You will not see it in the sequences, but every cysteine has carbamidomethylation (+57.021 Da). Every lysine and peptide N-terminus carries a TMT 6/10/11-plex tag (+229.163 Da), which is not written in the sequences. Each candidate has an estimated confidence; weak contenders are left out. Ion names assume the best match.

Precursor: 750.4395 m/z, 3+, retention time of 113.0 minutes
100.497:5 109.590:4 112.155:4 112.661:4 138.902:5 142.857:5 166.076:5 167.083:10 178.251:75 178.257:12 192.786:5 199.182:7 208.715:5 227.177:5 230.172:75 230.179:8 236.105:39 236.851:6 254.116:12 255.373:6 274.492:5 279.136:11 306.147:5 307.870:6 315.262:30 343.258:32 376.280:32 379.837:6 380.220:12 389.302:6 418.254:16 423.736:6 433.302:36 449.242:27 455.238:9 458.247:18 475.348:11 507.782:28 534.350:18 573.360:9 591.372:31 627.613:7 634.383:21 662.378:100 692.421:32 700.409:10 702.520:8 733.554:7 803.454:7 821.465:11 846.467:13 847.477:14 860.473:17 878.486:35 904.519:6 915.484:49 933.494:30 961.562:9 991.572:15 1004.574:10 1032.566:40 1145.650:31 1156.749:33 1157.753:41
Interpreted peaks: 376.28: y1+ +K | 433.30: y2+ +G | 534.35: y3+ +T | 591.37: y4+ +G | 692.42: y5+ +T | 821.47: y6+ +E | 878.49: y7+ +G | 991.57: y8+ +L | 418.25: b2+ +TS | 662.38: b4+ +PF | 846.47: b6+ +PS | 933.49: b7+ +S | 1032.57: b8+ +V | 1145.65: b9+ +L | 573.36: y4-H2O+ | 803.45: y6-H2O+ | 860.47: y7-H2O+ | 915.48: b7-H2O+ | 634.38: a4+ | 1004.57: a8+ | 199.18: internal LL-CO | 227.18: internal LL | 230.17: tag ion | 847.48: b6+ iso1
Call: TSPFPSSVLLLGETGTGK
Probability: 0.99
Mods: only the fixed ones
Calculated mass: 2248.2720 Da
Taxon: Desulfitobacterium hafniense
Observed mass: 2248.297 Da

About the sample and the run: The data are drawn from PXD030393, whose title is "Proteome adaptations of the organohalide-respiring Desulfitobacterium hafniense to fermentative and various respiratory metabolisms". The sample comes from Desulfitobacterium hafniense DCB-2. Recorded for this sample: strain: DCB-2; material: cells; extract: OFF-Gel peptide fraction; fraction: 05. The digestion used trypsin. Instrument = Orbitrap Fusion Lumos; fragmentation = HCD.